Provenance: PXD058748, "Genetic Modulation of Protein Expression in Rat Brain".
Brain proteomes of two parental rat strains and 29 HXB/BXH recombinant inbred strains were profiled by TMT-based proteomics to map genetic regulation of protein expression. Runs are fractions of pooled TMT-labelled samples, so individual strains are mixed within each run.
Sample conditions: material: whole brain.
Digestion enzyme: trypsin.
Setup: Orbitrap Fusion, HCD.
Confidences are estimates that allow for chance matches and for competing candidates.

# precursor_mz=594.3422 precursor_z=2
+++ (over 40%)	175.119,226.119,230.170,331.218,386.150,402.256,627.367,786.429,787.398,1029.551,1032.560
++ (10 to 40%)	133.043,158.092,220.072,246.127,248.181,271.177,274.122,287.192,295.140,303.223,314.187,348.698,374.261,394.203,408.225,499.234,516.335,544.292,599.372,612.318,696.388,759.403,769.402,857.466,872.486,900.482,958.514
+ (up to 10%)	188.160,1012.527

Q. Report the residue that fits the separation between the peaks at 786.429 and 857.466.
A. The spacing of 71.037 matches alanine (A), whose residue mass is 71.037.

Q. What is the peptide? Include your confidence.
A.
* (+229.16)-TAPQC(+57.02)LLR | 0.99

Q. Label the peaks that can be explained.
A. 133.043 imm. C(cam), 158.092 y1-NH3, 175.119 y1, 226.119 internal PQ, 230.170 cleaved tag, 246.127 internal C(+57.02)L-CO, 271.177 y2-NH3, 274.122 internal C(+57.02)L, 303.223 a1, 331.218 b1, 374.261 a2, 386.150 internal PQC(+57.02), 402.256 b2, 499.234 internal PQC(+57.02)L, 544.292 y4-NH3, 599.372 a4, 612.318 internal PQC(+57.02)LL, 627.367 b4, 759.403 a5, 769.402 y6-NH3, 786.429 y6, 787.398 b5, 857.466 y7, 872.486 a6, 900.482 b6

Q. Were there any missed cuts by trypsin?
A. None.

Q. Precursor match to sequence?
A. Theoretical m/z = 594.3420, thus error = +0.3 ppm.

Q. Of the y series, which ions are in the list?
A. y1, y6 and y7.